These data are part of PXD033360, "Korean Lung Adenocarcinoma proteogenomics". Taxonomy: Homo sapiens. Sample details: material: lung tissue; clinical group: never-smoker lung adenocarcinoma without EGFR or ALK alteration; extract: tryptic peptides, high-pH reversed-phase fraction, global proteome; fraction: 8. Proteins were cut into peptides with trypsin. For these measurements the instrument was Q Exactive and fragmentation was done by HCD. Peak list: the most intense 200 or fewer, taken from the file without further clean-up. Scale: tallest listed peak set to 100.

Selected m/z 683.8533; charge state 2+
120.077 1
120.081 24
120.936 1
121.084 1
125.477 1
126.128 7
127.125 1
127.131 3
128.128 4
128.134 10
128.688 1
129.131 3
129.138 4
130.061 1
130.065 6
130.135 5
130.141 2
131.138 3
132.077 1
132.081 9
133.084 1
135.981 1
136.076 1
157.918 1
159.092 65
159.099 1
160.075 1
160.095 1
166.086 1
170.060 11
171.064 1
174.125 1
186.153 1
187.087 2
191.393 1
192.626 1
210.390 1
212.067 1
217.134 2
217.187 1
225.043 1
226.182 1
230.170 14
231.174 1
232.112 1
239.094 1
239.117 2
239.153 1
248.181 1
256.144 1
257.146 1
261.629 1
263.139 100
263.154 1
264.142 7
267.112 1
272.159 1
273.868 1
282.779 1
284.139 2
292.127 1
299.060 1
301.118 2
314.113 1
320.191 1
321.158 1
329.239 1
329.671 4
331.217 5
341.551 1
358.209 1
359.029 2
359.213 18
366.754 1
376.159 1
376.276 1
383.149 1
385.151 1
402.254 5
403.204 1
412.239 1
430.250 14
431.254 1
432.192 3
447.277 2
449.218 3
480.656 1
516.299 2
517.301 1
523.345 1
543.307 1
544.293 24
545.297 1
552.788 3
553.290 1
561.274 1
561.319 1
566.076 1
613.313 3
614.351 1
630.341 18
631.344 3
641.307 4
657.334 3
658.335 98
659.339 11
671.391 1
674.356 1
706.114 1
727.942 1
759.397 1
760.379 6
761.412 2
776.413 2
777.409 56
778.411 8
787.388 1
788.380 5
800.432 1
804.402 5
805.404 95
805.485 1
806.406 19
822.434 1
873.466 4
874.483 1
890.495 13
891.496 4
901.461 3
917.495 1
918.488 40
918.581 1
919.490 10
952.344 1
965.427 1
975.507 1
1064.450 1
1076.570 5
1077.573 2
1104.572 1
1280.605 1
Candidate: [TMT6plex]-EANNFLWPF - high
Modified residues: a TMT 6/10/11-plex tag on the N-terminus
Formula: C64[13C]4H92N13[15N]O16
Calculated mass: 1365.6920 Da
Precursor error: +0.0 ppm
Taxon: Homo sapiens
Neutral mass: 1365.692 Da
Cleavage: one end was not made by the enzyme
Ion assignments: 263.139: y(2); 658.335: b(4); 805.404: b(5); 159.092: W immonium; 777.409: a(5); 918.488: b(6); 120.081: F immonium; 544.293: b(3); 806.406: b(5) iso1; 630.341: a(4); 359.213: b(1); 230.170: whole tag; 430.250: b(2); 890.495: a(6); 659.339: b(4) iso1; 128.134: reporter; 919.490: b(6) iso1; 778.411: a(5) iso1; 264.142: y(2) iso1; 126.128: reporter; 1076.570: a(7); 331.217: a(1); 130.135: reporter; 788.380: b(5)-NH3; 402.254: a(2); 128.128: reporter; 129.138: reporter; 641.307: b(4)-NH3; 891.496: a(6) iso1; 449.218: y(3); 901.461: b(6)-NH3; 131.138: reporter; 631.344: a(4) iso1; 127.131: reporter; 129.131: reporter; 130.141: reporter; 284.139: internal WP; 1077.573: a(7) iso1; 516.299: a(3); 160.095: W immonium iso1; 545.297: b(3) iso1; 412.239: b(2)-H2O; 787.388: b(5)-H2O; 166.086: y(1); 127.125: reporter; 256.144: internal WP-CO; 1104.572: b(7); 231.174: whole tag iso1; 121.084: F immonium iso1; 376.159: internal NNF; 517.301: a(3) iso1; 431.254: b(2) iso1